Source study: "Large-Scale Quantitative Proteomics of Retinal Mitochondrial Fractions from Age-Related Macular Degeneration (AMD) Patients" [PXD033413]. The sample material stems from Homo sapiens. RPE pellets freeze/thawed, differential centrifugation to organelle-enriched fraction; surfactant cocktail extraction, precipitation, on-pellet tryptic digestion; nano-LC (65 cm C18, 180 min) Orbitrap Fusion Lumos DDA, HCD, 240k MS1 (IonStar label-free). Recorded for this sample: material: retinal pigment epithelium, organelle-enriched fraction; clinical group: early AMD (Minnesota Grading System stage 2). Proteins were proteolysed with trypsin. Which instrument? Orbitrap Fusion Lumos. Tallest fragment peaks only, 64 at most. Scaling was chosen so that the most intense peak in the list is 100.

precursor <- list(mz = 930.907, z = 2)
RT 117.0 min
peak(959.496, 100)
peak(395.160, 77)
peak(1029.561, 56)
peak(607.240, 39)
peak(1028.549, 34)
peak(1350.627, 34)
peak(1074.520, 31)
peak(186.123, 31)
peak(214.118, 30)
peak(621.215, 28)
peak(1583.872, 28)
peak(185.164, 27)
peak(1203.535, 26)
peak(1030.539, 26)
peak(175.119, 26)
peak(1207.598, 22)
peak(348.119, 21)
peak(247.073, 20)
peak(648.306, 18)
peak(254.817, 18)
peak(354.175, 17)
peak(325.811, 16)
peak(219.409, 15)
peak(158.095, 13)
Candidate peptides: {"MDTYFEDPLTFNPDR": 0.99}
Elemental formula: C83H117N19O28S | Calculated mass: 1859.8036 Da | Share of listed intensity explained: 35% | Species: Homo sapiens | Measured neutral mass: 1859.799 Da | Residues whose order the peaks leave open: M1-D2, F5-E6, P8-T10, F11-D14
Annotation:
peak(959.496, 100) = y8
peak(395.160, 77) = ?
peak(1029.561, 56) = ?
peak(607.240, 39) = ?
peak(1028.549, 34) = ?
peak(1350.627, 34) = y11
peak(1074.520, 31) = y9
peak(186.123, 31) = ?
peak(214.118, 30) = ?
peak(621.215, 28) = ?
peak(1583.872, 28) = ?
peak(185.164, 27) = ?
peak(1203.535, 26) = ?
peak(1030.539, 26) = ?
peak(175.119, 26) = y1
peak(1207.598, 22) = ?
peak(348.119, 21) = b3
peak(247.073, 20) = b2
peak(648.306, 18) = y5
peak(254.817, 18) = ?
peak(354.175, 17) = ?
peak(325.811, 16) = ?
peak(219.409, 15) = ?
peak(158.095, 13) = y1-NH3